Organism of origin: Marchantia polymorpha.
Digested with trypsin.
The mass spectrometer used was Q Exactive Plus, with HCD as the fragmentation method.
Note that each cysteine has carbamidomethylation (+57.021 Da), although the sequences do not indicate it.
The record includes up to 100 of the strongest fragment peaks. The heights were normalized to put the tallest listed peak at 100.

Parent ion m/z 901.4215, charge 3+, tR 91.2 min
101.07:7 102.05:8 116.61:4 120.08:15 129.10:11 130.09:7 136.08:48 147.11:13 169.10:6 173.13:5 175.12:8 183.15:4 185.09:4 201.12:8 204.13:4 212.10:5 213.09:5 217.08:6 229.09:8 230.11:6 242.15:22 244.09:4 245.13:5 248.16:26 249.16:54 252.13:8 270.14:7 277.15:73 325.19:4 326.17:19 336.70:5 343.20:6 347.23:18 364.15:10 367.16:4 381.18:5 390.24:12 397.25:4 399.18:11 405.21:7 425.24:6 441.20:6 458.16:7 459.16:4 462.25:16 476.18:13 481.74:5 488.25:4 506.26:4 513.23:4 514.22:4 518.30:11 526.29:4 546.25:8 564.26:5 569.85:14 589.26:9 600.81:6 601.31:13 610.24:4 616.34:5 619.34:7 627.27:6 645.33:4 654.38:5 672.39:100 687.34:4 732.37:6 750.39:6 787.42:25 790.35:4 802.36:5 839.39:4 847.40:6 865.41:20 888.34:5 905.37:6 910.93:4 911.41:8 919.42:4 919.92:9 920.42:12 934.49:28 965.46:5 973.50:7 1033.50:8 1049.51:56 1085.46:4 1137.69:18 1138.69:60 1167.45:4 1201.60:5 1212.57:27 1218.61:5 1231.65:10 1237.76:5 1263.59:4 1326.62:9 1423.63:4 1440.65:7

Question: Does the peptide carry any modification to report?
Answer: No, none to report.

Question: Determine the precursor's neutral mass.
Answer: Subtract 1.00728 from the m/z and multiply the result by 3: 2701.243 Da.

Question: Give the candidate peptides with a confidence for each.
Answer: LYIQTMDPATQNNYDFDPLDVTK - fairly confident

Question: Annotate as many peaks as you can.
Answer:
Imm-Q 101.07
Imm-F 120.08
y1-18 129.10
y1-17 130.09
Imm-Y 136.08
y1 147.11
internal-PA 169.10
internal-VT-28 173.13
internal-DP-28 185.09
internal-VT 201.12
internal-QT-18 212.10
internal-DP 213.09
internal-NN 229.09
internal-QT 230.11
internal-IQ 242.15
y2 248.16
a2 249.16
internal-PAT-18 252.13
internal-PAT 270.14
b2 277.15
internal-IQT-18 325.19
internal-DPL 326.17
y6^2 336.70
internal-IQT 343.20
y3 347.23
b3 390.24
internal-YIQ 405.21
internal-PLDV 425.24
internal-DPLD 441.20
y4 462.25
internal-QTMD 476.18
b4 518.30
internal-PLDVT 526.29
b5 619.34
y6-18 654.38
y6 672.39
b6-18 732.37
b6 750.39
y7 787.42
b7-18 847.40
b7 865.41
y16-17^2 910.93
y16^2 919.42
y16^2 M+1 919.92
y16^2 M+2 920.42
y8 934.49
b9 1033.50
y9 1049.51
y10 1212.57
y11 1326.62
y12-17 1423.63
y12 1440.65

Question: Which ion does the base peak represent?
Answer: Ion y6 is the peak at m/z 672.39: the last 6 residues (PLDVTK), charge 1+.

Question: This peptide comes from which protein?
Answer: Catalase (AXG93_3415s1390, A0A176WER9), residues 334 to 356 (shared; other genes: 1).

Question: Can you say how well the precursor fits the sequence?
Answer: m/z (calc) = 901.4267; error = -5.7 ppm.